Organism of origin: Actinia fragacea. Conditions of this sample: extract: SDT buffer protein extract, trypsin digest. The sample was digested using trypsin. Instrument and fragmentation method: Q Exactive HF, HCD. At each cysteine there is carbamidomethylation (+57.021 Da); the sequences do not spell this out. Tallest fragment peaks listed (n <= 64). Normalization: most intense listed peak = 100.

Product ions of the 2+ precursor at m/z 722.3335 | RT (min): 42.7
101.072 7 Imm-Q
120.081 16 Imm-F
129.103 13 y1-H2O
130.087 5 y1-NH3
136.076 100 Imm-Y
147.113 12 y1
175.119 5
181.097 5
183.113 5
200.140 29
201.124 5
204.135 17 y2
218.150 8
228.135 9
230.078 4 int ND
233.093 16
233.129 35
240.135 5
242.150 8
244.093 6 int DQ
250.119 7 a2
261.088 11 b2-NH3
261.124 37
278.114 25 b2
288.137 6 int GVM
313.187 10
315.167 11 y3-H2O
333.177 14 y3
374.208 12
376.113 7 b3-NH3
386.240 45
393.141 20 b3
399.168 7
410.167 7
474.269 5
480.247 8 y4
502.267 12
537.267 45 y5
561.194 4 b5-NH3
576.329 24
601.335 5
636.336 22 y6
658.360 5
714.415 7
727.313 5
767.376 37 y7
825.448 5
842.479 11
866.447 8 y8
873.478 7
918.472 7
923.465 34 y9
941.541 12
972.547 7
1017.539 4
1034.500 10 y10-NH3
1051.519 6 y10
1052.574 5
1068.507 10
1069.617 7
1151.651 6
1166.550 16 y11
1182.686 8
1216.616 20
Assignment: YNDQGVMVGFEGK
Chance of being right: 0.99
Calculated mass: 1442.6500 Da
Matched intensity: 53%
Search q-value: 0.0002
Probable co-eluting peptide: PYLQVQTNIPAAK, 2+, precursor 721.91. Ions: y2 218.150, b2 261.124, b3 374.208, y4 386.240, b4 502.267, b5 601.335, y7 714.415, y8 842.479, y9 941.541, y11 1182.686